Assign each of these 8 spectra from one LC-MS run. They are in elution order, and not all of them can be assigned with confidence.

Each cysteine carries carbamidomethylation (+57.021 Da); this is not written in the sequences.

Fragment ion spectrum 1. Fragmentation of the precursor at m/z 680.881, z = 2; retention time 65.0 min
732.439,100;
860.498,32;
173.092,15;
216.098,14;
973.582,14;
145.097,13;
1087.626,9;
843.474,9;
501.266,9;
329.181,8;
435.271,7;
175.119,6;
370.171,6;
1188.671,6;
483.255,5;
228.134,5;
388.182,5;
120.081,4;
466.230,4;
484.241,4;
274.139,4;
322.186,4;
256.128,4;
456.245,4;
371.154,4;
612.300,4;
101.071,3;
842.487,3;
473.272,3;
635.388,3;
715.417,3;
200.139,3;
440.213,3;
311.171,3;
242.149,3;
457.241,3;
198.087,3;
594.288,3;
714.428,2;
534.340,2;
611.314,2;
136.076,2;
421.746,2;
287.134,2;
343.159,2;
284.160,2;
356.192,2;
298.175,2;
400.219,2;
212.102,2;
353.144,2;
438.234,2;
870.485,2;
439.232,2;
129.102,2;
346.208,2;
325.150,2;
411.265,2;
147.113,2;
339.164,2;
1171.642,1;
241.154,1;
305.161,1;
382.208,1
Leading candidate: TATNLQPTVLFR (confident, 99%)
Specificity: one end was not made by the enzyme
Peak assignments:
732.439,100 <y6>;
860.498,32 <y7>;
173.092,15 <b2>;
216.098,14 <internal TN>;
973.582,14 <y8>;
145.097,13 <a2>;
1087.626,9 <y9>;
843.474,9 <y7-NH3>;
501.266,9 <b5>;
329.181,8 <internal TNL>;
435.271,7 <y3>;
175.119,6 <y1>;
370.171,6 <b4-H2O>;
1188.671,6 <y10>;
483.255,5 <b5-H2O>;
228.134,5 <internal NL>;
388.182,5 <b4>;
120.081,4 <F immonium>;
466.230,4 <?>;
484.241,4 <b5-NH3>;
274.139,4 <b3>;
322.186,4 <y2>;
256.128,4 <b3-H2O>;
456.245,4 <?>;
371.154,4 <b4-NH3>;
612.300,4 <b6-NH3>;
101.071,3 <Q immonium>;
842.487,3 <y7-H2O>;
473.272,3 <a5>;
635.388,3 <y5>;
715.417,3 <y6-NH3>;
200.139,3 <internal NL-CO>;
440.213,3 <?>;
311.171,3 <internal TNL-H2O>;
242.149,3 <internal LQ>;
457.241,3 <internal TNLQ>;
198.087,3 <internal TN-H2O>;
594.288,3 <?>;
714.428,2 <y6-H2O>;
534.340,2 <y4>;
611.314,2 <b6-H2O>;
136.076,2 <?>;
421.746,2 <y7-H2O²⁺>;
287.134,2 <internal ATN>;
343.159,2 <?>;
284.160,2 <?>;
356.192,2 <internal NLQ>;
298.175,2 <internal PTV>;
400.219,2 <internal ATNL>;
212.102,2 <?>;
353.144,2 <?>;
438.234,2 <?>;
870.485,2 <?>;
439.232,2 <?>;
129.102,2 <?>;
346.208,2 <?>;
325.150,2 <?>;
411.265,2 <?>;
147.113,2 <?>;
339.164,2 <?>;
1171.642,1 <y10-NH3>;
241.154,1 <?>;
305.161,1 <y2-NH3>;
382.208,1 <?>

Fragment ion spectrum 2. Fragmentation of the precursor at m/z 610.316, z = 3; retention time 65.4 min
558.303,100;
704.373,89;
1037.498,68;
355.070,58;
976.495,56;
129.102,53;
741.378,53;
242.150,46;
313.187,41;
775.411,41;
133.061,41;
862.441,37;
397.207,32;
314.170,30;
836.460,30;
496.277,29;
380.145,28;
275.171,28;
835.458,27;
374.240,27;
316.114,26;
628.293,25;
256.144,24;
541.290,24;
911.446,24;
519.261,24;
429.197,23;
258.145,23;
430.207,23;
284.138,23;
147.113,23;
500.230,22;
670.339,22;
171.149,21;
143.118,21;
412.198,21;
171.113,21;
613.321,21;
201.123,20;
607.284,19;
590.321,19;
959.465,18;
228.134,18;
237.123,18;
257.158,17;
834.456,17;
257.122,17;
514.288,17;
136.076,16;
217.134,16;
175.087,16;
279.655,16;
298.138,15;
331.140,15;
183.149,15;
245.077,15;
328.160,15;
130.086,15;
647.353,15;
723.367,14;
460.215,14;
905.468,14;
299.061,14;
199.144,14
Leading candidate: VATYDLKPEMSAFEVK via the M+1 peak (unlikely, 35%) / YGDKPALTFRNFGSQK (unlikely, 20%)
Different peptides fit this precursor.
Peak assignments (top candidate):
558.303,100 <?>;
704.373,89 <?>;
1037.498,68 <y9>;
355.070,58 <?>;
976.495,56 <?>;
129.102,53 <y1-H2O>;
741.378,53 <?>;
242.150,46 <?>;
313.187,41 <?>;
775.411,41 <?>;
133.061,41 <?>;
862.441,37 <?>;
397.207,32 <?>;
314.170,30 <?>;
836.460,30 <?>;
496.277,29 <?>;
380.145,28 <?>;
275.171,28 <?>;
835.458,27 <?>;
374.240,27 <?>;
316.114,26 <?>;
628.293,25 <?>;
256.144,24 <?>;
541.290,24 <?>;
911.446,24 <?>;
519.261,24 <y9²⁺>;
429.197,23 <?>;
258.145,23 <?>;
430.207,23 <?>;
284.138,23 <?>;
147.113,23 <y1>;
500.230,22 <?>;
670.339,22 <?>;
171.149,21 <?>;
143.118,21 <a2>;
412.198,21 <?>;
171.113,21 <b2>;
613.321,21 <?>;
201.123,20 <?>;
607.284,19 <?>;
590.321,19 <?>;
959.465,18 <?>;
228.134,18 <?>;
237.123,18 <?>;
257.158,17 <?>;
834.456,17 <?>;
257.122,17 <?>;
514.288,17 <?>;
136.076,16 <Y immonium>;
217.134,16 <?>;
175.087,16 <?>;
279.655,16 <?>;
298.138,15 <?>;
331.140,15 <?>;
183.149,15 <?>;
245.077,15 <?>;
328.160,15 <?>;
130.086,15 <y1-NH3>;
647.353,15 <?>;
723.367,14 <?>;
460.215,14 <?>;
905.468,14 <?>;
299.061,14 <?>;
199.144,14 <?>

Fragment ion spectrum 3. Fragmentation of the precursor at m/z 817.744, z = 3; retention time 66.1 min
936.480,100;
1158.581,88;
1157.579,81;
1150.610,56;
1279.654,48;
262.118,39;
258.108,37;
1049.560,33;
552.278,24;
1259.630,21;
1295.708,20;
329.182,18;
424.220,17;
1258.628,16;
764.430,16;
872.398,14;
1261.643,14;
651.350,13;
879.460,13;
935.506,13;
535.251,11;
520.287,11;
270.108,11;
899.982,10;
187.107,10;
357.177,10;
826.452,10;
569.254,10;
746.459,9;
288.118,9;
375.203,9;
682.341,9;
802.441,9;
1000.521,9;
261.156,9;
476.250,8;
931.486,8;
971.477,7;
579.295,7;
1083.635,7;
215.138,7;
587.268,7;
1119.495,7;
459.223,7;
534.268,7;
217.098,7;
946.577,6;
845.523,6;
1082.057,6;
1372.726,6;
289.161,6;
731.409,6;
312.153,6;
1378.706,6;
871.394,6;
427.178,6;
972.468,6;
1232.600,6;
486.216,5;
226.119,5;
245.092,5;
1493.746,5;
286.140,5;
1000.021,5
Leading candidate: GTEYEAFGGNKPDHTVILPFTR via the M+2 peak (probable, 90%)
Peak assignments:
936.480,100 <?>;
1158.581,88 <?>;
1157.579,81 <?>;
1150.610,56 <?>;
1279.654,48 <?>;
262.118,39 <?>;
258.108,37 <?>;
1049.560,33 <?>;
552.278,24 <?>;
1259.630,21 <?>;
1295.708,20 <y11>;
329.182,18 <?>;
424.220,17 <?>;
1258.628,16 <?>;
764.430,16 <?>;
872.398,14 <?>;
1261.643,14 <?>;
651.350,13 <?>;
879.460,13 <?>;
935.506,13 <y17²⁺>;
535.251,11 <?>;
520.287,11 <y4>;
270.108,11 <b3-H2O>;
899.982,10 <y16²⁺>;
187.107,10 <?>;
357.177,10 <?>;
826.452,10 <y15²⁺>;
569.254,10 <b11-NH3²⁺>;
746.459,9 <y6>;
288.118,9 <b3>;
375.203,9 <?>;
682.341,9 <?>;
802.441,9 <?>;
1000.521,9 <y18²⁺ isotope>;
261.156,9 <?>;
476.250,8 <?>;
931.486,8 <?>;
971.477,7 <?>;
579.295,7 <?>;
1083.635,7 <y9>;
215.138,7 <?>;
587.268,7 <?>;
1119.495,7 <?>;
459.223,7 <?>;
534.268,7 <?>;
217.098,7 <?>;
946.577,6 <y8>;
845.523,6 <y7>;
1082.057,6 <?>;
1372.726,6 <?>;
289.161,6 <?>;
731.409,6 <?>;
312.153,6 <?>;
1378.706,6 <?>;
871.394,6 <?>;
427.178,6 <?>;
972.468,6 <?>;
1232.600,6 <?>;
486.216,5 <?>;
226.119,5 <?>;
245.092,5 <?>;
1493.746,5 <?>;
286.140,5 <?>;
1000.021,5 <y18²⁺>

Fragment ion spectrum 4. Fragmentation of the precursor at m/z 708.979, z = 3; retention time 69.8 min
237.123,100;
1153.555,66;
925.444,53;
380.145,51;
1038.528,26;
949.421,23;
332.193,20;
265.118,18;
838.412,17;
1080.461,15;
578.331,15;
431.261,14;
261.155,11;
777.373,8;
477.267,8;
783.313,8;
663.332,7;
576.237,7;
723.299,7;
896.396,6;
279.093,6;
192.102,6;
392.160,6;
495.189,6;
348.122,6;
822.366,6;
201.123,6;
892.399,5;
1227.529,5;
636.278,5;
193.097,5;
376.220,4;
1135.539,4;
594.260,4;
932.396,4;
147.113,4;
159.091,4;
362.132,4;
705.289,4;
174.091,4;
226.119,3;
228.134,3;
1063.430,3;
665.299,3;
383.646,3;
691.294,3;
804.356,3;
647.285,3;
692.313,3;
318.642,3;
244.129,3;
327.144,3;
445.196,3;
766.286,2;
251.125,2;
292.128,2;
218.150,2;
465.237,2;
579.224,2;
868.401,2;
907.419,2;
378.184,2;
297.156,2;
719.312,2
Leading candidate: WSAYQM[Oxidation]LFMGDNGETSAAK via the M+2 peak (confident, 99%)
Peak assignments:
237.123,100 <?>;
1153.555,66 <?>;
925.444,53 <?>;
380.145,51 <?>;
1038.528,26 <?>;
949.421,23 <y10>;
332.193,20 <?>;
265.118,18 <?>;
838.412,17 <?>;
1080.461,15 <y11>;
578.331,15 <?>;
431.261,14 <?>;
261.155,11 <?>;
777.373,8 <y8>;
477.267,8 <y5>;
783.313,8 <b6>;
663.332,7 <y7>;
576.237,7 <?>;
723.299,7 <?>;
896.396,6 <b7>;
279.093,6 <?>;
192.102,6 <?>;
392.160,6 <?>;
495.189,6 <?>;
348.122,6 <?>;
822.366,6 <?>;
201.123,6 <y2-NH3>;
892.399,5 <y9>;
1227.529,5 <y12>;
636.278,5 <b5>;
193.097,5 <?>;
376.220,4 <y4>;
1135.539,4 <?>;
594.260,4 <?>;
932.396,4 <y10-NH3>;
147.113,4 <y1>;
159.091,4 <W immonium>;
362.132,4 <?>;
705.289,4 <?>;
174.091,4 <?>;
226.119,3 <?>;
228.134,3 <?>;
1063.430,3 <y11-NH3>;
665.299,3 <?>;
383.646,3 <?>;
691.294,3 <?>;
804.356,3 <?>;
647.285,3 <?>;
692.313,3 <?>;
318.642,3 <?>;
244.129,3 <?>;
327.144,3 <b3-H2O>;
445.196,3 <?>;
766.286,2 <b6-NH3>;
251.125,2 <?>;
292.128,2 <?>;
218.150,2 <y2>;
465.237,2 <?>;
579.224,2 <?>;
868.401,2 <a7>;
907.419,2 <?>;
378.184,2 <?>;
297.156,2 <?>;
719.312,2 <b6-CH4SO>

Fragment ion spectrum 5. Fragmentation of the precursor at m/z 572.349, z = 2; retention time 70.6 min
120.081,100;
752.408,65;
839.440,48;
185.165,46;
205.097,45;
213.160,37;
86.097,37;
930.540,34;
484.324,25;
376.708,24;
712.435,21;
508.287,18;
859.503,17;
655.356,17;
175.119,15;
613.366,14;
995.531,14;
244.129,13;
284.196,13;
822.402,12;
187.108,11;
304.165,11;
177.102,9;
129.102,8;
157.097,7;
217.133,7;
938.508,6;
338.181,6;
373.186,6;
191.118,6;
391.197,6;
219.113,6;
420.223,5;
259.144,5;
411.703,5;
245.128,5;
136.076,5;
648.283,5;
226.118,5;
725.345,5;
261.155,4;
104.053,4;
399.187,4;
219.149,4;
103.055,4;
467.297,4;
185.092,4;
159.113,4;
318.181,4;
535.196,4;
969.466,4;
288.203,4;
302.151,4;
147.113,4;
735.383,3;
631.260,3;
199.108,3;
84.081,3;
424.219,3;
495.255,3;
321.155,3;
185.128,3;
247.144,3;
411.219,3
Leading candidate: VLAFVEPIVR via the M+1 peak (confident, 99%)
Peak assignments:
120.081,100 <F immonium>;
752.408,65 <?>;
839.440,48 <?>;
185.165,46 <a2>;
205.097,45 <?>;
213.160,37 <b2>;
86.097,37 <L/I immonium>;
930.540,34 <y8>;
484.324,25 <y4>;
376.708,24 <?>;
712.435,21 <y6>;
508.287,18 <?>;
859.503,17 <y7>;
655.356,17 <?>;
175.119,15 <y1>;
613.366,14 <y5>;
995.531,14 <?>;
244.129,13 <?>;
284.196,13 <b3>;
822.402,12 <?>;
187.108,11 <?>;
304.165,11 <?>;
177.102,9 <?>;
129.102,8 <?>;
157.097,7 <?>;
217.133,7 <?>;
938.508,6 <?>;
338.181,6 <?>;
373.186,6 <?>;
191.118,6 <internal AF-CO>;
391.197,6 <?>;
219.113,6 <internal AF>;
420.223,5 <?>;
259.144,5 <?>;
411.703,5 <?>;
245.128,5 <?>;
136.076,5 <?>;
648.283,5 <?>;
226.118,5 <?>;
725.345,5 <?>;
261.155,4 <?>;
104.053,4 <?>;
399.187,4 <?>;
219.149,4 <internal FV-CO>;
103.055,4 <?>;
467.297,4 <y4-NH3>;
185.092,4 <?>;
159.113,4 <?>;
318.181,4 <internal AFV>;
535.196,4 <?>;
969.466,4 <?>;
288.203,4 <?>;
302.151,4 <?>;
147.113,4 <?>;
735.383,3 <?>;
631.260,3 <?>;
199.108,3 <?>;
84.081,3 <?>;
424.219,3 <?>;
495.255,3 <?>;
321.155,3 <?>;
185.128,3 <internal LA>;
247.144,3 <internal FV>;
411.219,3 <?>

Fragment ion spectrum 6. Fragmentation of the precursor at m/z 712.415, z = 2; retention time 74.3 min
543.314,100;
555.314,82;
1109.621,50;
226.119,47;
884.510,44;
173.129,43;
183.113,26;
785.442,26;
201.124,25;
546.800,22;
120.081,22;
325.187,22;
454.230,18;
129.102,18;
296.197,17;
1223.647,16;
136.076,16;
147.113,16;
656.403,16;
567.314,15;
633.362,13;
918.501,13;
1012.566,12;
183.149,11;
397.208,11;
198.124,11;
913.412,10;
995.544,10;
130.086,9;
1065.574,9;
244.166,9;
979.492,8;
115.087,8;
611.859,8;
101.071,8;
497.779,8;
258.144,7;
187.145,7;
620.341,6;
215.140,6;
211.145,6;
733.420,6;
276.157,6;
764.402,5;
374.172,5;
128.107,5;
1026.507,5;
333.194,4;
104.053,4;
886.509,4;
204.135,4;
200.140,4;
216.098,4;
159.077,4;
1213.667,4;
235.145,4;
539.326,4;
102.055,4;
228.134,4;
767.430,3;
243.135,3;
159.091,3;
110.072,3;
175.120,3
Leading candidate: VTLPQVEIPGLEK via the M+1 peak (confident, 99%)
Peak assignments:
543.314,100 <y5>;
555.314,82 <y10²⁺>;
1109.621,50 <y10>;
226.119,47 <internal PQ>;
884.510,44 <y8>;
173.129,43 <a2>;
183.113,26 <b2-H2O>;
785.442,26 <y7>;
201.124,25 <b2>;
546.800,22 <y10-NH3²⁺>;
120.081,22 <?>;
325.187,22 <internal PQV>;
454.230,18 <internal PQVE>;
129.102,18 <y1-H2O>;
296.197,17 <b3-H2O>;
1223.647,16 <?>;
136.076,16 <?>;
147.113,16 <y1>;
656.403,16 <y6>;
567.314,15 <internal PQVEI>;
633.362,13 <?>;
918.501,13 <?>;
1012.566,12 <y9>;
183.149,11 <internal LP-CO>;
397.208,11 <internal EIPG>;
198.124,11 <internal PQ-CO>;
913.412,10 <?>;
995.544,10 <y9-NH3>;
130.086,9 <y1-NH3>;
1065.574,9 <?>;
244.166,9 <?>;
979.492,8 <?>;
115.087,8 <?>;
611.859,8 <y11²⁺>;
101.071,8 <Q immonium>;
497.779,8 <y9-H2O²⁺>;
258.144,7 <y2-H2O>;
187.145,7 <internal TL-CO>;
620.341,6 <?>;
215.140,6 <internal TL>;
211.145,6 <internal LP>;
733.420,6 <?>;
276.157,6 <y2>;
764.402,5 <?>;
374.172,5 <?>;
128.107,5 <?>;
1026.507,5 <?>;
333.194,4 <?>;
104.053,4 <?>;
886.509,4 <?>;
204.135,4 <?>;
200.140,4 <internal QV-CO>;
216.098,4 <?>;
159.077,4 <?>;
1213.667,4 <?>;
235.145,4 <?>;
539.326,4 <?>;
102.055,4 <E immonium>;
228.134,4 <internal QV>;
767.430,3 <b7>;
243.135,3 <internal EI>;
159.091,3 <?>;
110.072,3 <?>;
175.120,3 <?>

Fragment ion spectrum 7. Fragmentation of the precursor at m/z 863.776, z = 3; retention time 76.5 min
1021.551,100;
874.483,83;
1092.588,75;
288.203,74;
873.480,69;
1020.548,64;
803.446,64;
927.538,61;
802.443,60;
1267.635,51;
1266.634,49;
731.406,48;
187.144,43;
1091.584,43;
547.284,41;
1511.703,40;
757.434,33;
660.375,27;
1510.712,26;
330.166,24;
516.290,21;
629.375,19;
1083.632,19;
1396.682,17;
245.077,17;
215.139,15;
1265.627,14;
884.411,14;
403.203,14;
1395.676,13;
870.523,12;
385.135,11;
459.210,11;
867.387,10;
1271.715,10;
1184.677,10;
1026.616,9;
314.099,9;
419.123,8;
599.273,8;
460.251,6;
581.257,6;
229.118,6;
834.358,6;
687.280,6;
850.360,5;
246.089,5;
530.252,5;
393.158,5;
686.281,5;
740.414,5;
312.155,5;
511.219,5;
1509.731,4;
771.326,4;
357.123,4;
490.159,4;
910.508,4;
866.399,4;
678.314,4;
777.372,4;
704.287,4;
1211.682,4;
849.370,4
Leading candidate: GDIDQQNLPTSFSTGVGIQLLNNR via the M+2 peak (confident, 99%)
Peak assignments:
1021.551,100 <y19-NH3²⁺>;
874.483,83 <?>;
1092.588,75 <?>;
288.203,74 <?>;
873.480,69 <?>;
1020.548,64 <?>;
803.446,64 <?>;
927.538,61 <y8>;
802.443,60 <?>;
1267.635,51 <?>;
1266.634,49 <?>;
731.406,48 <?>;
187.144,43 <?>;
1091.584,43 <?>;
547.284,41 <?>;
1511.703,40 <?>;
757.434,33 <y6>;
660.375,27 <?>;
1510.712,26 <?>;
330.166,24 <?>;
516.290,21 <y4>;
629.375,19 <y5>;
1083.632,19 <y10>;
1396.682,17 <?>;
245.077,17 <?>;
215.139,15 <?>;
1265.627,14 <?>;
884.411,14 <b8>;
403.203,14 <y3>;
1395.676,13 <?>;
870.523,12 <y7>;
385.135,11 <?>;
459.210,11 <?>;
867.387,10 <b8-NH3>;
1271.715,10 <y12>;
1184.677,10 <y11>;
1026.616,9 <y9>;
314.099,9 <?>;
419.123,8 <?>;
599.273,8 <?>;
460.251,6 <?>;
581.257,6 <?>;
229.118,6 <?>;
834.358,6 <?>;
687.280,6 <?>;
850.360,5 <?>;
246.089,5 <?>;
530.252,5 <?>;
393.158,5 <?>;
686.281,5 <?>;
740.414,5 <y6-NH3>;
312.155,5 <?>;
511.219,5 <b5-H2O>;
1509.731,4 <?>;
771.326,4 <b7>;
357.123,4 <?>;
490.159,4 <?>;
910.508,4 <y8-NH3>;
866.399,4 <b8-H2O>;
678.314,4 <?>;
777.372,4 <?>;
704.287,4 <?>;
1211.682,4 <?>;
849.370,4 <?>

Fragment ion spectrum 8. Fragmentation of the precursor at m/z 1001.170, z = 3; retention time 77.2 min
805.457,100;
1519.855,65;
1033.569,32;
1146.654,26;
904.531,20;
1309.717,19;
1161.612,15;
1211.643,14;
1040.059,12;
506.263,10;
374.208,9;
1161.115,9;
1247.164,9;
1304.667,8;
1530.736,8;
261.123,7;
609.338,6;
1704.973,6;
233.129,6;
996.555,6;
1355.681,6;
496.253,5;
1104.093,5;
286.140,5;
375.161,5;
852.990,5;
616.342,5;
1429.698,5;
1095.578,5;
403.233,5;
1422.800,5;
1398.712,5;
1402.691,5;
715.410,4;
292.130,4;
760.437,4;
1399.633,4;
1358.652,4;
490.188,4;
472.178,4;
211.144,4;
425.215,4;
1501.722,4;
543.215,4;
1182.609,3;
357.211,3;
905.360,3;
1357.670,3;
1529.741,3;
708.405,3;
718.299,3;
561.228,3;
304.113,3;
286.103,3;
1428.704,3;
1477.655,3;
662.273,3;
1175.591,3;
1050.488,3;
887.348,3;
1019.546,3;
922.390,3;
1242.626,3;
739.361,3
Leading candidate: GFSTDATNQSSAEGKPLYLEVPVLASYR via the M+1 peak (confident, 99%)
Peak assignments:
805.457,100 <y7>;
1519.855,65 <y13>;
1033.569,32 <y9>;
1146.654,26 <y10>;
904.531,20 <y8>;
1309.717,19 <y11>;
1161.612,15 <y21²⁺ isotope>;
1211.643,14 <y22²⁺>;
1040.059,12 <y19²⁺>;
506.263,10 <?>;
374.208,9 <internal PLY>;
1161.115,9 <y21²⁺>;
1247.164,9 <y23²⁺>;
1304.667,8 <y24²⁺>;
1530.736,8 <?>;
261.123,7 <?>;
609.338,6 <y5>;
1704.973,6 <y15>;
233.129,6 <?>;
996.555,6 <y18²⁺>;
1355.681,6 <?>;
496.253,5 <y4>;
1104.093,5 <y20²⁺>;
286.140,5 <?>;
375.161,5 <?>;
852.990,5 <y15²⁺>;
616.342,5 <?>;
1429.698,5 <?>;
1095.578,5 <y20-NH3²⁺>;
403.233,5 <y7²⁺>;
1422.800,5 <y12>;
1398.712,5 <y26²⁺>;
1402.691,5 <?>;
715.410,4 <?>;
292.130,4 <b3>;
760.437,4 <y13²⁺>;
1399.633,4 <?>;
1358.652,4 <?>;
490.188,4 <b5-H2O>;
472.178,4 <?>;
211.144,4 <internal PL>;
425.215,4 <y3>;
1501.722,4 <?>;
543.215,4 <?>;
1182.609,3 <?>;
357.211,3 <?>;
905.360,3 <b9-NH3>;
1357.670,3 <?>;
1529.741,3 <?>;
708.405,3 <y6>;
718.299,3 <?>;
561.228,3 <b6-H2O>;
304.113,3 <internal STD>;
286.103,3 <internal STD-H2O>;
1428.704,3 <?>;
1477.655,3 <?>;
662.273,3 <b7-H2O>;
1175.591,3 <?>;
1050.488,3 <?>;
887.348,3 <?>;
1019.546,3 <?>;
922.390,3 <b9>;
1242.626,3 <?>;
739.361,3 <?>

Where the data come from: organism=Segatella baroniae B14. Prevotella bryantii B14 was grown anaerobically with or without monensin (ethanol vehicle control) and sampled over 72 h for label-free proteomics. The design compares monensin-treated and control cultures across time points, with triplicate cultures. enzyme=trypsin. Mass spectrometer Q Exactive HF, fragmentation HCD.